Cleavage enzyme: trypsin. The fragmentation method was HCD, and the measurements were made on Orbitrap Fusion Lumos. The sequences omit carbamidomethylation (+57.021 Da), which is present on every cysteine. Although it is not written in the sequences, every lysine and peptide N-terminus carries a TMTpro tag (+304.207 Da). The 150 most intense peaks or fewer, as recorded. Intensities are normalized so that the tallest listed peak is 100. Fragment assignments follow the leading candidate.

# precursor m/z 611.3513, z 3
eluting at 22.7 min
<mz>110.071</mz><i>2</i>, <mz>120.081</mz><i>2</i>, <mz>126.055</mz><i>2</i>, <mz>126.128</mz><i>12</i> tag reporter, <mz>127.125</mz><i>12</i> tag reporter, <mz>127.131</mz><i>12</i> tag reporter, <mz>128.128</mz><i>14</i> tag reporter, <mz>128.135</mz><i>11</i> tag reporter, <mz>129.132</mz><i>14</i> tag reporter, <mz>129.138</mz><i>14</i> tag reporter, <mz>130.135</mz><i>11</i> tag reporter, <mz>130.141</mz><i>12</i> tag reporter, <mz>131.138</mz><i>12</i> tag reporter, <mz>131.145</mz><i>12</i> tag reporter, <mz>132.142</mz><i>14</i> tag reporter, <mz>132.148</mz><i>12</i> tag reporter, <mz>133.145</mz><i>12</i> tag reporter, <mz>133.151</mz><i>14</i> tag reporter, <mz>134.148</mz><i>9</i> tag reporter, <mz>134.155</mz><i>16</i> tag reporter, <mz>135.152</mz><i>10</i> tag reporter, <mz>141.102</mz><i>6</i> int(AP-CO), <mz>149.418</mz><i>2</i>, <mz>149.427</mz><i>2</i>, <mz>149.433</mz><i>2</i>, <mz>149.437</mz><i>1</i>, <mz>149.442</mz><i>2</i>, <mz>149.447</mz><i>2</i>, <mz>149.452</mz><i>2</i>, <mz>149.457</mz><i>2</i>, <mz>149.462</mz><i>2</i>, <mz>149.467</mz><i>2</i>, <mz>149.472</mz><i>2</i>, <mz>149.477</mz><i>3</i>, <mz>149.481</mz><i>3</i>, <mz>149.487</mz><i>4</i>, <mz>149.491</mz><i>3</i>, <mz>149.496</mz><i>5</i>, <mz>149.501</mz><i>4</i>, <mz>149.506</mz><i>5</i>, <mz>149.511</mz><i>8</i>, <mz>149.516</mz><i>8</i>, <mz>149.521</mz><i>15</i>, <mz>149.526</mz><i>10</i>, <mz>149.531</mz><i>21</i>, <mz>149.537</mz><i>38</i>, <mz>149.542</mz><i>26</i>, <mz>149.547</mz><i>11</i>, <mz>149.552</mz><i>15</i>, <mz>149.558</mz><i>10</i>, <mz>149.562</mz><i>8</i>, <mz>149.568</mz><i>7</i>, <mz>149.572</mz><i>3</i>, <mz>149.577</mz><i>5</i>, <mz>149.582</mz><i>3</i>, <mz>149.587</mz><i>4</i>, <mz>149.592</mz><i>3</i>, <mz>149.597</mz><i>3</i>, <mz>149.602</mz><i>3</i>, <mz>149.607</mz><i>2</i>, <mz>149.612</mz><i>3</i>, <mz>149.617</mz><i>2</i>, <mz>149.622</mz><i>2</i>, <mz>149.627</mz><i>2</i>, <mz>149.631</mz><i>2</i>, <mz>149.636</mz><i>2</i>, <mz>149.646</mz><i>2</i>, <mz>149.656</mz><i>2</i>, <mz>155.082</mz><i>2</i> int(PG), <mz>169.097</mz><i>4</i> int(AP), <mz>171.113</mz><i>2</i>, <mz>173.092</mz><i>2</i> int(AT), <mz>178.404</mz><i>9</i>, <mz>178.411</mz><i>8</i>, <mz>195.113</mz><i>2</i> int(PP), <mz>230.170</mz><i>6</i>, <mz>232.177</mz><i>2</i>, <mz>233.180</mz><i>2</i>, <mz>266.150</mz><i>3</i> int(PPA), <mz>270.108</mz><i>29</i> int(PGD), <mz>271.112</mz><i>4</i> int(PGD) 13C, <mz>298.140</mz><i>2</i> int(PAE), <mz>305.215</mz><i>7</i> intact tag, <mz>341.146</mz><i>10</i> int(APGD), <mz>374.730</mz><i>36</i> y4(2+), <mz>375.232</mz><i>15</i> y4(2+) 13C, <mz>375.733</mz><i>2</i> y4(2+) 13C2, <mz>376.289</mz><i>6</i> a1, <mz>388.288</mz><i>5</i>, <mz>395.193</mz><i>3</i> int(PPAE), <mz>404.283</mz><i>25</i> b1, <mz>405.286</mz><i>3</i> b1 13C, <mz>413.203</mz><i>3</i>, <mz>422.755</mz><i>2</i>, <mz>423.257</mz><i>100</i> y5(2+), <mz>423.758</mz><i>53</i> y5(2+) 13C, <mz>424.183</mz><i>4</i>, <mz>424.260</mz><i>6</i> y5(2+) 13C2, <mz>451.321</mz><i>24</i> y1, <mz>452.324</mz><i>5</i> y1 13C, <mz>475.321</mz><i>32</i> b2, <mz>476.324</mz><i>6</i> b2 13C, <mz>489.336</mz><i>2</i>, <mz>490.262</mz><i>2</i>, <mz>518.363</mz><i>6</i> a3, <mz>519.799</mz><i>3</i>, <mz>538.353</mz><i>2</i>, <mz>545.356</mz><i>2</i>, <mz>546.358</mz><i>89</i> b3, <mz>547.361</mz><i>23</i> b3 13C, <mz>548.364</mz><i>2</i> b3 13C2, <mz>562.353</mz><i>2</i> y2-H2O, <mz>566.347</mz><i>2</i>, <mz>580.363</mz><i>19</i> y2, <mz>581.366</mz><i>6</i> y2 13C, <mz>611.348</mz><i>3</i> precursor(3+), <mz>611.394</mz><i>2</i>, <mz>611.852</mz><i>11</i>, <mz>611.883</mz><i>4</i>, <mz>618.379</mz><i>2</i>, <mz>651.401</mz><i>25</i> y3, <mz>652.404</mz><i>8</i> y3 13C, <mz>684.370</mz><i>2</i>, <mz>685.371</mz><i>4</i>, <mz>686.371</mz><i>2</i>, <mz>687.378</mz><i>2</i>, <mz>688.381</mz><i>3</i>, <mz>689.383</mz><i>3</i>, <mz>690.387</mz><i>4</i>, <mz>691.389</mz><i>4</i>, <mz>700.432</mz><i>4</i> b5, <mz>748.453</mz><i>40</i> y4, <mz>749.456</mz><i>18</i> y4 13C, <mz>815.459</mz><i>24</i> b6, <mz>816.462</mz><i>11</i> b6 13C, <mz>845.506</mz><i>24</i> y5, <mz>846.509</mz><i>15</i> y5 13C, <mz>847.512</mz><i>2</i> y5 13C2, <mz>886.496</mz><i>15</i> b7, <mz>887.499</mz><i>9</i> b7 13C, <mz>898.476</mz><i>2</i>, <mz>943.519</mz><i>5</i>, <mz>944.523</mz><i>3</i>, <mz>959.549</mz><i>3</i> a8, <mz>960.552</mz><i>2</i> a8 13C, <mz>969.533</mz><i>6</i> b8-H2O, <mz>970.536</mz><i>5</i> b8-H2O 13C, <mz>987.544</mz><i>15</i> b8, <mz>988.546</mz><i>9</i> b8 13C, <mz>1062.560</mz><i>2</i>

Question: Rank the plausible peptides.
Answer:
* VAAPGDATPPAEK 99%

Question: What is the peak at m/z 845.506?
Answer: Peak m/z 845.506 -> y5: the last 5 residues (PPAEK), charge 1+.